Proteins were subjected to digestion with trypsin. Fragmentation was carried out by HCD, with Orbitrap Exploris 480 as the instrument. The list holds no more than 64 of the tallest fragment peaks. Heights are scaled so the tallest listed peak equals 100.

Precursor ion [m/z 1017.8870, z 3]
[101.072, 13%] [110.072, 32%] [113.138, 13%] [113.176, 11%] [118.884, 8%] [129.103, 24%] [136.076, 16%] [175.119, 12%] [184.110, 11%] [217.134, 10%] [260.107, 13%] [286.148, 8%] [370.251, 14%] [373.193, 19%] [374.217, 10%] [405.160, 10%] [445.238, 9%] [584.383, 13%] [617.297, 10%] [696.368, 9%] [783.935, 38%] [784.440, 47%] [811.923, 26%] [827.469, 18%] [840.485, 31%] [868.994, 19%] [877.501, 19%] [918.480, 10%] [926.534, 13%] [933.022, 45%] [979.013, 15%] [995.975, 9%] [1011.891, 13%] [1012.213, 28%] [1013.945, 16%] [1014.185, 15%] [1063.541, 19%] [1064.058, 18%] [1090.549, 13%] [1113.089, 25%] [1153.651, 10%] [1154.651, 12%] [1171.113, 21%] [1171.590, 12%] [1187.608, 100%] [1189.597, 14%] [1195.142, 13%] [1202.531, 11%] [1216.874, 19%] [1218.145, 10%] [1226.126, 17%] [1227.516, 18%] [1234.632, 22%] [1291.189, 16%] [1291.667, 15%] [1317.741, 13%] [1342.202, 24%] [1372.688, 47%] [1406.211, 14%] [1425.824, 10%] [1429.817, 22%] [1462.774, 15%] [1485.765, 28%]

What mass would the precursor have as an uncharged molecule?
The value is 3050.639 Da, the product of (m/z − 1.00728) and 3.

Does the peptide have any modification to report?
No, there is none to report.

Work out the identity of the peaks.
175.119 is y1; 374.217 is y3; 617.297 is y6; 918.480 is y9; 1090.549 is y11; 1187.608 is y12; 1372.688 is y14; 1485.765 is y15; 811.923 is y16++; 1063.541 is y21++; 1113.089 is y22++; 1234.632 is y24++; 1291.189 is y25++; 370.251 is b3; 584.383 is b5; 827.469 is b7; 926.534 is b8; 1153.651 is b11; 1429.817 is b13; 783.935 is b14++; 840.485 is b15++; 868.994 is b16++; 933.022 is b17++; 1218.145 is b23++; 286.148 is y2-NH3; 1226.126 is y24-NH3++; 1011.891 is precursor-H2O+++; 1012.213 is precursor-NH3+++; 101.072 is imm(Q); 110.072 is imm(H); 136.076 is imm(Y); 784.440 is b14++ iso1; 1154.651 is b11 iso1

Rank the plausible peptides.
- KLQTLQDVGLGYIHLGQPATTLSGGEAQR (prob. 99%)